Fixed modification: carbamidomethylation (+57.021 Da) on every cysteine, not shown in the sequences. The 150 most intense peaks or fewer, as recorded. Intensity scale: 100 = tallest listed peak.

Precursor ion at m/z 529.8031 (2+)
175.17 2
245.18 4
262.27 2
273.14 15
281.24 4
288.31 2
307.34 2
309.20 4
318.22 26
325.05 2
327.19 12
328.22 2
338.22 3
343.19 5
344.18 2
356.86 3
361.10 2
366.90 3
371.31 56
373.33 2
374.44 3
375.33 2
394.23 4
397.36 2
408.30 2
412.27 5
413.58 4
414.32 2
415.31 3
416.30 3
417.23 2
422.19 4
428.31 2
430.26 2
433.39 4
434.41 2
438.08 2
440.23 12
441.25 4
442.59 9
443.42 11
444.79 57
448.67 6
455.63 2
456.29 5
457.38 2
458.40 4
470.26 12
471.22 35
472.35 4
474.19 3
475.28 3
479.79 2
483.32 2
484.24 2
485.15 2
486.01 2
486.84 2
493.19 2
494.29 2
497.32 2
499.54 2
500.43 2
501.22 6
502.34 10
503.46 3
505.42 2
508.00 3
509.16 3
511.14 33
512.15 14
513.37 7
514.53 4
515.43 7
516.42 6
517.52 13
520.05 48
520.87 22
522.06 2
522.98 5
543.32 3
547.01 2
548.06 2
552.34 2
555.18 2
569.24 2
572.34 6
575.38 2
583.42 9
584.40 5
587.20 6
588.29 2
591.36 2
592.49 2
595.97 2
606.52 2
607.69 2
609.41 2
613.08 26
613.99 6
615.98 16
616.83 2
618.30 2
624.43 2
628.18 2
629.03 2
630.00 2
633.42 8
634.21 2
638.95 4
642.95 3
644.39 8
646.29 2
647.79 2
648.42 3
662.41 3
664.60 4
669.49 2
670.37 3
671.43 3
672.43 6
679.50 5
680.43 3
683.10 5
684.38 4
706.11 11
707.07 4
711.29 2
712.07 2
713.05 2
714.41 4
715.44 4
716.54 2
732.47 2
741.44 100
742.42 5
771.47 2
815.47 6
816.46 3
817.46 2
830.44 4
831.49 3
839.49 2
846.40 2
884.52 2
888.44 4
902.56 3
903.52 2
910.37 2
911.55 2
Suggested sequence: GLFPGAEVIR 99%
PTMs: none
Molecular formula: C49H79N13O13
Intensity explained: 28%
Cleavages seen: 6 of 9
Measured neutral mass: 1057.592 Da
Residues whose order the peaks leave open: G1-L2, G5-A6, V8-I9
Assignments:
- 741.44: y(7)
- 371.31: y(7)²⁺
- 444.79: y(8)²⁺
- 318.22: b(3)
- 415.31: b(4)
- 543.32: b(6)
- 672.43: b(7)
- 884.52: b(9)
- 742.42: y(7) M+1

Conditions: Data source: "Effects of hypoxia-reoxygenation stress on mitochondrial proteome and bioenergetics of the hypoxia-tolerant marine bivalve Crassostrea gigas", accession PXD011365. Organism: Magallana gigas. The sample: material: gill mitochondria; extract: phosphoprotein-enriched mitochondrial proteins. The proteins had been digested by trypsin. The fragment scans are low resolution (about ±0.5 m/z).